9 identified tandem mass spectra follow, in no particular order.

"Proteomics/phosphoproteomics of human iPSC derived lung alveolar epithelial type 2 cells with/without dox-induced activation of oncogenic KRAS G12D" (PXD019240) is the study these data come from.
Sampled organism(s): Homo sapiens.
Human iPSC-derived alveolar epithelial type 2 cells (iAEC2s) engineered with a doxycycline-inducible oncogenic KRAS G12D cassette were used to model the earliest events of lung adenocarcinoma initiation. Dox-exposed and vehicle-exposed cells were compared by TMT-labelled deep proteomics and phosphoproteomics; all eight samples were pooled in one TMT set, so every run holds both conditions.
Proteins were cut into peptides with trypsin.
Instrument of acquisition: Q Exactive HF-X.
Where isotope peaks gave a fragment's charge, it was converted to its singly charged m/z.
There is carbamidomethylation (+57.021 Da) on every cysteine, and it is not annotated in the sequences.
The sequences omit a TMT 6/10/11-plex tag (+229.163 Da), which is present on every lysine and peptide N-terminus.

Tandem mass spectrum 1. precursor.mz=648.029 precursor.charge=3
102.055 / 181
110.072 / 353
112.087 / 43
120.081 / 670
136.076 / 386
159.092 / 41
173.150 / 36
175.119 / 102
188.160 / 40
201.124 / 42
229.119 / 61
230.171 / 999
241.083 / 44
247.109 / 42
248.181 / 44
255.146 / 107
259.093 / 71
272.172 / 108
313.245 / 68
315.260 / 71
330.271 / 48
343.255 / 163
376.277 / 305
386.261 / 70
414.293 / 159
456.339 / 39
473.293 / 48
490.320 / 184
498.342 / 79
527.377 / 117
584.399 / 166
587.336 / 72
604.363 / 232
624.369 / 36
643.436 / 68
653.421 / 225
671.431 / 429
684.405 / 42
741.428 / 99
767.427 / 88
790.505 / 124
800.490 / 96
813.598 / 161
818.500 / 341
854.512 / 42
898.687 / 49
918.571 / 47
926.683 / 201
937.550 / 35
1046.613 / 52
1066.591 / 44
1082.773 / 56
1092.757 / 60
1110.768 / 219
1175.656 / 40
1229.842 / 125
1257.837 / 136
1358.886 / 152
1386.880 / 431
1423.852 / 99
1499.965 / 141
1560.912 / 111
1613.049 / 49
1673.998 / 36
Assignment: LALGSFVEEYNNK
Assignment confidence: high, 99%
Formula: C83[13C]8H142N18[15N]2O26; Theoretical neutral mass: 1941.0613 Da; Species: Homo sapiens
Fragment matches: 376.277 (y1) | 490.320 (y2) | 604.363 (y3) | 767.427 (y4) | 343.255 (b1) | 414.293 (b2) | 527.377 (b3) | 584.399 (b4) | 671.431 (b5) | 818.500 (b6) | 1046.613 (b8) | 1175.656 (b9) | 473.293 (y2-NH3) | 587.336 (y3-NH3) | 653.421 (b5-H2O) | 800.490 (b6-H2O) | 315.260 (a1) | 643.436 (a5) | 790.505 (a6) | 201.124 (internal VE-CO) | 229.119 (internal VE) | 241.083 (internal EE-H2O) | 259.093 (internal EE) | 102.055 (immonium E) | 120.081 (immonium F) | 136.076 (immonium Y) | 230.171 (whole tag)

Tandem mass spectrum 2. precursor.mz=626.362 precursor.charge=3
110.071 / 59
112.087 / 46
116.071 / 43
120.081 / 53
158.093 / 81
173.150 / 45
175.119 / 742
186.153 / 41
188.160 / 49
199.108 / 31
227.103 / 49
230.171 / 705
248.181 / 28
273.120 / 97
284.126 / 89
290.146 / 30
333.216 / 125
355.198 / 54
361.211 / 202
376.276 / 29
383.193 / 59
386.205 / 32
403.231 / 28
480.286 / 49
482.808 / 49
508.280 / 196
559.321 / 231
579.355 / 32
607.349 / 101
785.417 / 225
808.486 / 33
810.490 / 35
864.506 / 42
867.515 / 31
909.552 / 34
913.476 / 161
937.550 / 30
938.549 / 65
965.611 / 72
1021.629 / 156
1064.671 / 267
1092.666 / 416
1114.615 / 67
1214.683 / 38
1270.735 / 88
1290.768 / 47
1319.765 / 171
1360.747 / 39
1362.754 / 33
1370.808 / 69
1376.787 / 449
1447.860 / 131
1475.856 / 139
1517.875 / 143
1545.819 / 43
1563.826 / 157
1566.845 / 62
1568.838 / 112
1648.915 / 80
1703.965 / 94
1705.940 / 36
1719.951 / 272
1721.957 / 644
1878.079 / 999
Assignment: MFVKGAPEGVIDR
Assignment confidence: high, 99%
Formula: C79[13C]8H143N19[15N]2O22S; Theoretical neutral mass: 1876.0646 Da
Fragment matches: 175.119 (y1) | 290.146 (y2) | 403.231 (y3) | 559.321 (y5) | 785.417 (y7) | 913.476 (y9) | 1270.735 (y10) | 361.211 (b1) | 508.280 (b2) | 607.349 (b3) | 482.808 (b4^2) | 1021.629 (b5) | 1092.666 (b6) | 158.093 (y1-NH3) | 273.120 (y2-NH3) | 386.205 (y3-NH3) | 333.216 (a1) | 480.286 (a2) | 579.355 (a3) | 1064.671 (a6) | 284.126 (internal PEG) | 383.193 (internal PEGV) | 112.087 (immonium R-NH3) | 120.081 (immonium F) | 230.171 (whole tag)

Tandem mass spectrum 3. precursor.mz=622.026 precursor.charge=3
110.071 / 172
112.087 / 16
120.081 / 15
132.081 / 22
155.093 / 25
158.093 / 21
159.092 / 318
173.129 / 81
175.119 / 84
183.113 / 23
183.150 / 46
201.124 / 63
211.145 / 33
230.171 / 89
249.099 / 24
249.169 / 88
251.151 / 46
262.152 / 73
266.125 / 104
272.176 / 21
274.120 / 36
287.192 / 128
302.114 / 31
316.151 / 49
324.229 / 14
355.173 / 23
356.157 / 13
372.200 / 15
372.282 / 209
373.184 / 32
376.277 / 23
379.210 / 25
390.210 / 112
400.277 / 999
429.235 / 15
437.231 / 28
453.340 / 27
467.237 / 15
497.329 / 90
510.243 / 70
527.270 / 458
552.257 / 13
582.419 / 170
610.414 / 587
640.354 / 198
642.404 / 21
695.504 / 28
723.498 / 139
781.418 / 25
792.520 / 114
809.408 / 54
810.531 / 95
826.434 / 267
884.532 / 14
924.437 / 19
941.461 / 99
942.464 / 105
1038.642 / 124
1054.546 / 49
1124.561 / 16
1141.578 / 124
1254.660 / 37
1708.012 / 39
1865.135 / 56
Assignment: GIPILSLDWLHQSR
Assignment confidence: high, 99%
Formula: C83[13C]4H139N22[15N]O22; Theoretical neutral mass: 1863.0570 Da; Species: Homo sapiens
Fragment matches: 175.119 (y1) | 262.152 (y2) | 390.210 (y3) | 527.270 (y4) | 640.354 (y5) | 826.434 (y6) | 941.461 (y7) | 1054.546 (y8) | 1141.578 (y9) | 1254.660 (y10) | 287.192 (b1) | 400.277 (b2) | 497.329 (b3) | 610.414 (b4) | 723.498 (b5) | 810.531 (b6) | 1038.642 (b8) | 158.093 (y1-NH3) | 372.200 (y3-H2O) | 373.184 (y3-NH3) | 510.243 (y4-NH3) | 809.408 (y6-NH3) | 924.437 (y7-NH3) | 1124.561 (y9-NH3) | 792.520 (b6-H2O) | 372.282 (a2) | 582.419 (a4) | 695.504 (a5) | 173.129 (internal LS-CO) | 183.113 (internal LS-H2O) | 183.150 (internal IP-CO) | 201.124 (internal LS) | 211.145 (internal IP) | 251.151 (internal LH) | 266.125 (internal HQ) | 274.120 (internal DW-CO) | 302.114 (internal DW) | 316.151 (internal SLD) | 324.229 (internal IPI) | 379.210 (internal LHQ) | 429.235 (internal LSLD) | 437.231 (internal WLH) | 552.257 (internal DWLH) | 110.071 (immonium H) | 112.087 (immonium R-NH3) | 159.092 (immonium W) | 230.171 (whole tag) | 942.464 (y7 13C)

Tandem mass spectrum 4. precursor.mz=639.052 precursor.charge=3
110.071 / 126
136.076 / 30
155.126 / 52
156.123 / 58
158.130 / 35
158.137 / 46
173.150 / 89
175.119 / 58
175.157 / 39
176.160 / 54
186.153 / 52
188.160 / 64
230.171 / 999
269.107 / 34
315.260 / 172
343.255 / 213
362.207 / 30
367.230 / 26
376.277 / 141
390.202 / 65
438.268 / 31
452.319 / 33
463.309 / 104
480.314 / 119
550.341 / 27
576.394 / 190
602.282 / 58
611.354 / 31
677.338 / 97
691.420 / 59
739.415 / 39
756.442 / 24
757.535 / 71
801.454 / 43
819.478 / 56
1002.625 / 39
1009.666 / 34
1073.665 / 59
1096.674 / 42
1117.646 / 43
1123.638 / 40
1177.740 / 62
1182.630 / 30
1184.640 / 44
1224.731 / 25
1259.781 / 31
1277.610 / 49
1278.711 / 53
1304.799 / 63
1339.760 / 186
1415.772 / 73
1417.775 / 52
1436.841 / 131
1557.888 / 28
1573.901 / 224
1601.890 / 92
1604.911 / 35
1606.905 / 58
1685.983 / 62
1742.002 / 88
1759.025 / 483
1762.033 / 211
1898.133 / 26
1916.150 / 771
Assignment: IHMQKQDLSK
Assignment confidence: high, 99%
Formula: C76[13C]12H150N19[15N]3O22S; Theoretical neutral mass: 1914.1329 Da; Species: Homo sapiens
Fragment matches: 376.277 (y1) | 463.309 (y2) | 576.394 (y3) | 691.420 (y4) | 819.478 (y5) | 1304.799 (y7) | 343.255 (b1) | 480.314 (b2) | 611.354 (b3) | 739.415 (b4) | 1096.674 (b5) | 1224.731 (b6) | 1339.760 (b7) | 315.260 (a1) | 452.319 (a2) | 110.071 (immonium H) | 230.171 (whole tag)

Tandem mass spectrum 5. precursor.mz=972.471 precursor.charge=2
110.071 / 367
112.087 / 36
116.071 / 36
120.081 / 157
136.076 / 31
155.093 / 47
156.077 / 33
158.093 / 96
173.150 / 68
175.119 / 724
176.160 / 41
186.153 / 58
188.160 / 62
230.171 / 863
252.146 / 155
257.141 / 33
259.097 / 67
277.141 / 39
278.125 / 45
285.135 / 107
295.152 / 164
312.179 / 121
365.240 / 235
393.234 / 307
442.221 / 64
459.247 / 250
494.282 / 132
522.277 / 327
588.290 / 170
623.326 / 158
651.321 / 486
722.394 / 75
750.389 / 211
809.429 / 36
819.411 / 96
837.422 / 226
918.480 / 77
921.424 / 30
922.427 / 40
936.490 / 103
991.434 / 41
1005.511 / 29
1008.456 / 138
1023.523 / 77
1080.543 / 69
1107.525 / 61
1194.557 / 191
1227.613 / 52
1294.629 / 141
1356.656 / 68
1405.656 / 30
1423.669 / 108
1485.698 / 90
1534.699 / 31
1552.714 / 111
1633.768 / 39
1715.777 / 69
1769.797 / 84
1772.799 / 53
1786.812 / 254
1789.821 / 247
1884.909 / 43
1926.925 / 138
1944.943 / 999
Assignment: YEEVSVSGFEEFHR
Assignment confidence: high, 99%
Formula: C85[13C]4H127N20[15N]O28; Theoretical neutral mass: 1942.9264 Da; Species: Homo sapiens
Fragment matches: 175.119 (y1) | 312.179 (y2) | 459.247 (y3) | 588.290 (y4) | 921.424 (y7) | 1008.456 (y8) | 1107.525 (y9) | 1194.557 (y10) | 393.234 (b1) | 522.277 (b2) | 651.321 (b3) | 750.389 (b4) | 837.422 (b5) | 936.490 (b6) | 1023.523 (b7) | 1080.543 (b8) | 1227.613 (b9) | 1356.656 (b10) | 1485.698 (b11) | 158.093 (y1-NH3) | 295.152 (y2-NH3) | 442.221 (y3-NH3) | 991.434 (y8-NH3) | 1534.699 (y13-NH3) | 819.411 (b5-H2O) | 918.480 (b6-H2O) | 1005.511 (b7-H2O) | 365.240 (a1) | 494.282 (a2) | 623.326 (a3) | 722.394 (a4) | 809.429 (a5) | 257.141 (internal FH-CO) | 285.135 (internal FH) | 110.071 (immonium H) | 112.087 (immonium R-NH3) | 120.081 (immonium F) | 136.076 (immonium Y) | 230.171 (whole tag)

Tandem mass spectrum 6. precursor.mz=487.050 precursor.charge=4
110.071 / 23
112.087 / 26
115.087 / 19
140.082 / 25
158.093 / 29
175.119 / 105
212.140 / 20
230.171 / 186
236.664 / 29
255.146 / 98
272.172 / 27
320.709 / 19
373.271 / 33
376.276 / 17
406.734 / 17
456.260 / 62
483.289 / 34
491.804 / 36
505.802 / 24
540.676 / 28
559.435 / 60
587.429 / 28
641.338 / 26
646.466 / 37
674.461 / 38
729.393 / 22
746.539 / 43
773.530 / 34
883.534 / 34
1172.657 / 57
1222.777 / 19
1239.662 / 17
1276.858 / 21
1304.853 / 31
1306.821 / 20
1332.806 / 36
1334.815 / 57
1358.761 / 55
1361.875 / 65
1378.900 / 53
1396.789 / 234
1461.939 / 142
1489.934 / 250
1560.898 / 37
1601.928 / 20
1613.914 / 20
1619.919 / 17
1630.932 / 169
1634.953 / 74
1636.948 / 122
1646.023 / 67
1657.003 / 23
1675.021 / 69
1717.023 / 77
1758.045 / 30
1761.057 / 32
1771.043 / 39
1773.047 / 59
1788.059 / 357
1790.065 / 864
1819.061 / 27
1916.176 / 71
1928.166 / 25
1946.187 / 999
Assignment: KSVSSKGQPSPR
Assignment confidence: high, 99%
Formula: C76[13C]12H152N21[15N]3O24; Theoretical neutral mass: 1944.1725 Da; Species: Homo sapiens
Fragment matches: 175.119 (y1) | 272.172 (y2) | 456.260 (y4) | 641.338 (y6) | 1172.657 (y9) | 1358.761 (y11) | 587.429 (b1) | 674.461 (b2) | 773.530 (b3) | 1304.853 (b6) | 1361.875 (b7) | 1489.934 (b8) | 158.093 (y1-NH3) | 255.146 (y2-NH3) | 1657.003 (b10-NH3) | 559.435 (a1) | 646.466 (a2) | 1276.858 (a6) | 1461.939 (a8) | 112.087 (immonium R-NH3) | 230.171 (whole tag)

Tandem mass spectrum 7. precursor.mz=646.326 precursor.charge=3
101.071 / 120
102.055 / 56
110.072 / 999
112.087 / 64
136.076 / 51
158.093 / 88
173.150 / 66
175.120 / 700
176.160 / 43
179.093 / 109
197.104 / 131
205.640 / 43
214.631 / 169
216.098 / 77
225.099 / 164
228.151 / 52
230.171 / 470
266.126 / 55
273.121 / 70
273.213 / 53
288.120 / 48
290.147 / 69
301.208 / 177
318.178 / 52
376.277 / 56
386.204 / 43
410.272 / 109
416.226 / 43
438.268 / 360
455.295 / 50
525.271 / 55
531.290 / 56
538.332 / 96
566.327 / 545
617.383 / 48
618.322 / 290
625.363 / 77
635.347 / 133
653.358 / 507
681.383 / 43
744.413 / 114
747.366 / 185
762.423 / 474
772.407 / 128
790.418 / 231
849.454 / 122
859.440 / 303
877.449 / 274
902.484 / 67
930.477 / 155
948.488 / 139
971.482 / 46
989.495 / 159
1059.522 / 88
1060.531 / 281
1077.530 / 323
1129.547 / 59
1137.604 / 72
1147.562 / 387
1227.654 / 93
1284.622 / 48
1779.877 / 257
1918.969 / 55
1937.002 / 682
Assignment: AHQSHSAEIESQIDR
Assignment confidence: high, 99%
Formula: C77[13C]4H130N25[15N]O29; Theoretical neutral mass: 1935.9602 Da; Species: Homo sapiens
Fragment matches: 175.120 (y1) | 290.147 (y2) | 531.290 (y4) | 618.322 (y5) | 747.366 (y6) | 989.495 (y8) | 1060.531 (y9) | 1147.562 (y10) | 1284.622 (y11) | 301.208 (b1) | 438.268 (b2) | 566.327 (b3) | 653.358 (b4) | 790.418 (b5) | 877.449 (b6) | 948.488 (b7) | 1077.530 (b8) | 158.093 (y1-NH3) | 273.121 (y2-NH3) | 386.204 (y3-NH3) | 971.482 (y8-H2O) | 1129.547 (y10-H2O) | 635.347 (b4-H2O) | 318.178 (b4-H2O^2) | 772.407 (b5-H2O) | 859.440 (b6-H2O) | 930.477 (b7-H2O) | 1059.522 (b8-H2O) | 273.213 (a1) | 410.272 (a2) | 538.332 (a3) | 625.363 (a4) | 762.423 (a5) | 849.454 (a6) | 197.104 (internal SH-CO) | 216.098 (internal QS) | 225.099 (internal SH) | 266.126 (internal HQ) | 288.120 (internal SAE) | 101.071 (immonium Q) | 102.055 (immonium E) | 110.072 (immonium H) | 112.087 (immonium R-NH3) | 230.171 (whole tag)

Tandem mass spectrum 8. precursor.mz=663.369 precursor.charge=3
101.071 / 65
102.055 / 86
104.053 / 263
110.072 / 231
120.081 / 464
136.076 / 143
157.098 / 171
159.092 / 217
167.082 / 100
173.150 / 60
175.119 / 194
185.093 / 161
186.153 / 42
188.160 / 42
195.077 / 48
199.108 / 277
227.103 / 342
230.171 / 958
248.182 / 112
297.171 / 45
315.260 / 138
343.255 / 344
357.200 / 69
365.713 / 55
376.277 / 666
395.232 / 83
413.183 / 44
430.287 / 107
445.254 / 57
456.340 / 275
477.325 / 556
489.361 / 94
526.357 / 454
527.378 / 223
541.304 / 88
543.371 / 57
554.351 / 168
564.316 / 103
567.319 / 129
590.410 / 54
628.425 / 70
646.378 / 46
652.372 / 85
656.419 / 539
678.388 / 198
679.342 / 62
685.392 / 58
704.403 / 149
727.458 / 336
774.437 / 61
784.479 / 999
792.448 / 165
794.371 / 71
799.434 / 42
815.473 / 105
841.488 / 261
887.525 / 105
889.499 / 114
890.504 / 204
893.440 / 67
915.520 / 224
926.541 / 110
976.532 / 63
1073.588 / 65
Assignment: LLAEAGMPSPEWTK
Assignment confidence: high, 99%
Formula: C85[13C]8H148N18[15N]2O25S; Theoretical neutral mass: 1987.0854 Da; Species: Homo sapiens
Fragment matches: 376.277 (y1) | 477.325 (y2) | 792.448 (y4) | 889.499 (y5) | 445.254 (y5^2) | 976.532 (y6) | 1073.588 (y7) | 343.255 (b1) | 456.340 (b2) | 527.378 (b3) | 656.419 (b4) | 727.458 (b5) | 784.479 (b6) | 915.520 (b7) | 646.378 (y3-NH3) | 774.437 (y4-H2O) | 315.260 (a1) | 628.425 (a4) | 887.525 (a7) | 157.098 (internal PS-CO) | 167.082 (internal PS-H2O) | 185.093 (internal PS) | 199.108 (internal PE-CO) | 227.103 (internal PE) | 413.183 (internal PEW) | 102.055 (immonium E) | 104.053 (immonium M) | 159.092 (immonium W) | 230.171 (whole tag)

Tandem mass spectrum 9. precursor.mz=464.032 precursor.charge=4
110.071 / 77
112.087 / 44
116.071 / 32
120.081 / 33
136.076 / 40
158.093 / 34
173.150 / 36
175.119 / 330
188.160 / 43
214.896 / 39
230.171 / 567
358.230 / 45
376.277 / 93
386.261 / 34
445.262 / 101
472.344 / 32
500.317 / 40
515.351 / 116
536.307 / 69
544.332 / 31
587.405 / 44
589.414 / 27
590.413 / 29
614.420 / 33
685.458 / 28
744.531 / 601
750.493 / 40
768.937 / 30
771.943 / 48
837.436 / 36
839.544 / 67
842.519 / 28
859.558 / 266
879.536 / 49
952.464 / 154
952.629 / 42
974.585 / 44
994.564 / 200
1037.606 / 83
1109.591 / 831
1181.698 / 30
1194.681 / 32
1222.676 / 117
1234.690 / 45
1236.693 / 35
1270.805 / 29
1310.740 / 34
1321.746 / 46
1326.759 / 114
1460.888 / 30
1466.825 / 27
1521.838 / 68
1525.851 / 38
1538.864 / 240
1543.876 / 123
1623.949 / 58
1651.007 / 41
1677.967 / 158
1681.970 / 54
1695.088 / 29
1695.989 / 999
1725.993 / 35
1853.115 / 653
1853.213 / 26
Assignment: YKEDDLVKR
Assignment confidence: high, 99%
Formula: C75[13C]12H144N17[15N]3O23; Theoretical neutral mass: 1852.1027 Da; Species: Homo sapiens
Fragment matches: 175.119 (y1) | 744.531 (y4) | 859.558 (y5) | 974.585 (y6) | 1460.888 (y8) | 750.493 (b2) | 879.536 (b3) | 994.564 (b4) | 1109.591 (b5) | 1222.676 (b6) | 1321.746 (b7) | 158.093 (y1-NH3) | 515.351 (y2-NH3) | 614.420 (y3-NH3) | 1194.681 (a6) | 1853.115 (parent) | 112.087 (immonium R-NH3) | 136.076 (immonium Y) | 230.171 (whole tag)